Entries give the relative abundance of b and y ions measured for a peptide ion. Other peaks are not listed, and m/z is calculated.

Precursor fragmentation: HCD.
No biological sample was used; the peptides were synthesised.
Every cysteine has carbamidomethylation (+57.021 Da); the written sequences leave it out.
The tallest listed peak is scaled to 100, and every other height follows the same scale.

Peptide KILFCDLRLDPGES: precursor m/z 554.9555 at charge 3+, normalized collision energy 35
106.050 ... 100 (y1)
637.850 ... 100 (b10^2)
714.887 ... 47 (b12^2)
779.408 ... 16 (b13^2)
242.186 ... 14 (b2)
355.270 ... 13 (b3)
777.396 ... 12 (b6)
389.167 ... 11 (y4)
523.794 ... 7 (b8^2)
1274.693 ... 7 (b10)
502.339 ... 6 (b4)
686.376 ... 5 (b11^2)
235.092 ... 3 (y2)
580.336 ... 2 (b9^2)
890.480 ... 2 (b7)
662.369 ... 1 (b5)

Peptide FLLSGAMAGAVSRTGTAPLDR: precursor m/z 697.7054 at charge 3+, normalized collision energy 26
859.436 ... 100 (y18^2)
915.978 ... 95 (y19^2)
261.160 ... 50 (b2)
815.920 ... 46 (y17^2)
650.852 ... 23 (y13^2)
751.891 ... 22 (y15^2)
686.371 ... 20 (y14^2)
787.409 ... 15 (y16^2)
374.244 ... 8 (b3)
175.119 ... 6 (y1)
972.520 ... 6 (y20^2)
461.276 ... 3 (b4)
537.289 ... 3 (y10^2)
586.823 ... 3 (y11^2)
571.320 ... 2 (y5)
622.341 ... 2 (y12^2)
791.412 ... 2 (b8)
500.283 ... 1 (y4)
589.334 ... 1 (b6)
672.367 ... 1 (y6)
729.389 ... 1 (y7)
830.437 ... 1 (y8)
919.471 ... 1 (b10)
1018.539 ... 1 (b11)

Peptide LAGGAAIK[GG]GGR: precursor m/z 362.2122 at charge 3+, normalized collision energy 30
531.300 ... 100 (y4)
289.162 ... 80 (y3)
644.384 ... 50 (y5)
715.421 ... 39 (y6)
185.128 ... 20 (b2)
393.733 ... 18 (y7^2)
322.696 ... 13 (y5^2)
175.119 ... 12 (y1)
358.214 ... 11 (y6^2)
370.208 ... 10 (b5)
786.458 ... 10 (y7)
441.246 ... 9 (b6)
422.243 ... 7 (y8^2)
843.480 ... 7 (y8)
266.154 ... 6 (y4^2)
232.140 ... 5 (y2)
900.501 ... 4 (y9)
299.171 ... 3 (b4)
450.754 ... 2 (y9^2)
242.150 ... 1 (b3)
486.273 ... 1 (y10^2)

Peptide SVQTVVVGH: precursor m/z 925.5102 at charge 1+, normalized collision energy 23
614.351 ... 100 (b6)
713.419 ... 74 (b7)
411.235 ... 67 (y4)
515.282 ... 62 (b5)
312.167 ... 60 (y3)
770.441 ... 53 (b8)
213.098 ... 17 (y2)
416.214 ... 16 (b4)
611.351 ... 15 (y6)
510.303 ... 14 (y5)
739.410 ... 11 (y7)
315.166 ... 5 (b3)
156.077 ... 4 (y1)

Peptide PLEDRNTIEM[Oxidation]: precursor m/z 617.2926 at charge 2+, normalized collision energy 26
939.489 ... 100 (b8)
1023.441 ... 89 (y8)
1068.532 ... 87 (b9)
166.053 ... 50 (y1)
534.770 ... 45 (b9^2)
1136.525 ... 36 (y9)
295.096 ... 30 (y2)
826.405 ... 26 (b7)
211.144 ... 23 (b2)
894.399 ... 18 (y7)
413.706 ... 17 (b7^2)
470.248 ... 8 (b8^2)
779.372 ... 7 (y6)
340.187 ... 6 (b3)
408.180 ... 5 (y3)
725.358 ... 5 (b6)
455.214 ... 4 (b4)
611.315 ... 3 (b5)
568.766 ... 2 (y9^2)

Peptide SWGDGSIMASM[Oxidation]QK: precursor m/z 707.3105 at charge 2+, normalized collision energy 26
1140.502 ... 100 (y11)
274.119 ... 78 (b2)
711.316 ... 44 (y6)
968.454 ... 28 (y9)
824.400 ... 25 (y7)
580.276 ... 23 (y5)
509.239 ... 19 (y4)
1083.481 ... 18 (y10)
911.432 ... 11 (y8)
147.113 ... 10 (y1)
446.167 ... 10 (b4)
663.794 ... 10 (y12^2)
331.140 ... 9 (b3)
570.755 ... 7 (y11^2)
422.207 ... 6 (y3)
275.171 ... 4 (y2)
503.188 ... 4 (b5)
590.221 ... 4 (b6)
703.305 ... 3 (b7)

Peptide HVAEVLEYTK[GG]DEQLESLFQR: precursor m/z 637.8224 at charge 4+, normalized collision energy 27
650.362 ... 100 (y5)
779.405 ... 85 (y6)
778.409 ... 79 (b7)
536.283 ... 75 (b5)
450.246 ... 48 (y3)
649.367 ... 43 (b6)
885.936 ... 37 (y13^2)
804.405 ... 35 (y12^2)
828.897 ... 31 (b13^2)
941.473 ... 30 (b8)
892.489 ... 25 (y7)
437.214 ... 22 (b4)
563.330 ... 19 (y4)
325.187 ... 18 (b6^2)
950.458 ... 16 (y14^2)
753.881 ... 15 (y11^2)
885.439 ... 13 (b14^2)
303.178 ... 12 (y2)
175.119 ... 11 (y1)
764.868 ... 8 (b12^2)
237.135 ... 7 (b2)
389.708 ... 6 (b7^2)
700.346 ... 6 (b11^2)

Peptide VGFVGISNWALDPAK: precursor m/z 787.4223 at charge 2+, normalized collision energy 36
315.203 ... 100 (y3)
304.166 ... 58 (b3)
1171.611 ... 35 (y11)
1001.505 ... 31 (y9)
430.230 ... 27 (y4)
614.351 ... 20 (y6)
543.314 ... 15 (y5)
147.113 ... 14 (y1)
157.097 ... 12 (b2)
218.150 ... 12 (y2)
800.430 ... 12 (y7)
914.473 ... 8 (y8)
1114.589 ... 7 (y10)
1270.679 ... 6 (y12)
460.255 ... 4 (b5)
403.234 ... 2 (b4)

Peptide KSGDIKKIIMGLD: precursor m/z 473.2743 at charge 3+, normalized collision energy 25
134.045 ... 100 (y1)
515.820 ... 96 (y9^2)
642.889 ... 85 (b12^2)
388.183 ... 59 (b4)
586.347 ... 48 (b11^2)
247.129 ... 22 (y2)
557.836 ... 19 (b10^2)
645.360 ... 19 (y12^2)
492.316 ... 15 (b9^2)
435.191 ... 7 (y4)
304.150 ... 4 (y3)
501.267 ... 4 (b5)
789.454 ... 4 (y7)

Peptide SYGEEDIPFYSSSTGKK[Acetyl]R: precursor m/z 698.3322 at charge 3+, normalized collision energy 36
1299.669 ... 100 (y11)
650.338 ... 58 (y11^2)
892.485 ... 54 (y8)
1055.548 ... 53 (y9)
805.453 ... 29 (y7)
1202.616 ... 25 (y10)
251.103 ... 23 (b2)
718.421 ... 15 (y6)
175.119 ... 14 (y1)
308.124 ... 10 (b3)
528.278 ... 10 (y9^2)
530.341 ... 10 (y4)
601.812 ... 9 (y10^2)
631.389 ... 9 (y5)
446.746 ... 4 (y8^2)
706.880 ... 4 (y12^2)
764.394 ... 1 (y13^2)
1412.753 ... 1 (y12)

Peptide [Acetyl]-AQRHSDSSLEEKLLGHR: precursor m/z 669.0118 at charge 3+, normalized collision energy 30
595.367 ... 100 (y5)
482.283 ... 92 (y4)
369.199 ... 57 (y3)
577.265 ... 54 (b10^2)
456.202 ... 48 (b8^2)
175.119 ... 44 (y1)
852.505 ... 41 (y7)
723.462 ... 40 (y6)
641.787 ... 39 (b11^2)
737.333 ... 38 (b6)
981.548 ... 36 (y8)
705.834 ... 35 (b12^2)
762.376 ... 34 (b13^2)
634.852 ... 28 (y11^2)
1153.523 ... 22 (b10)
1282.566 ... 20 (b11)
412.686 ... 19 (b7^2)
362.235 ... 18 (y6^2)
911.397 ... 18 (b8)
426.756 ... 17 (y7^2)
512.744 ... 16 (b9^2)
818.918 ... 16 (b14^2)
1024.481 ... 16 (b9)
915.958 ... 15 (b16^2)
398.215 ... 12 (b3)
312.178 ... 10 (y2)
491.277 ... 8 (y8^2)
535.274 ... 7 (b4)
547.819 ... 6 (y9^2)
824.365 ... 6 (b7)
1094.632 ... 6 (y9)
622.306 ... 5 (b5)
804.410 ... 5 (y14^2)
735.881 ... 4 (y13^2)
847.429 ... 4 (b15^2)
242.114 ... 3 (b2)
268.140 ... 3 (b4^2)
298.187 ... 2 (y5^2)
311.656 ... 2 (b5^2)
1268.696 ... 2 (y11)
1410.661 ... 2 (b12)
946.490 ... 1 (y16^2)

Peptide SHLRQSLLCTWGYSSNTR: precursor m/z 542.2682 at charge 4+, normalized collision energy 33
564.274 ... 100 (y5)
784.358 ... 93 (y7)
468.275 ... 44 (b8^2)
477.242 ... 38 (y4)
411.733 ... 34 (b7^2)
727.337 ... 31 (y6)
935.542 ... 29 (b8)
822.458 ... 25 (b7)
548.290 ... 23 (b9^2)
225.098 ... 16 (b2)
598.814 ... 14 (b10^2)
175.119 ... 13 (y1)
390.210 ... 12 (y3)
355.191 ... 9 (b6^2)
970.438 ... 9 (y8)
709.374 ... 8 (b6)
364.172 ... 6 (y6^2)
720.364 ... 6 (b12^2)
276.167 ... 3 (y2)
338.182 ... 3 (b3)
1095.573 ... 3 (b9)
1196.620 ... 3 (b10)
311.675 ... 2 (b5^2)

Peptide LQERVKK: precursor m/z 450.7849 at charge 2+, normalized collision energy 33
659.420 ... 100 (y5)
754.457 ... 90 (b6)
787.478 ... 89 (y6)
147.113 ... 84 (y1)
394.243 ... 33 (y6^2)
242.150 ... 26 (b2)
527.294 ... 22 (b4)
275.208 ... 17 (y2)
530.377 ... 15 (y4)
626.362 ... 11 (b5)
377.732 ... 6 (b6^2)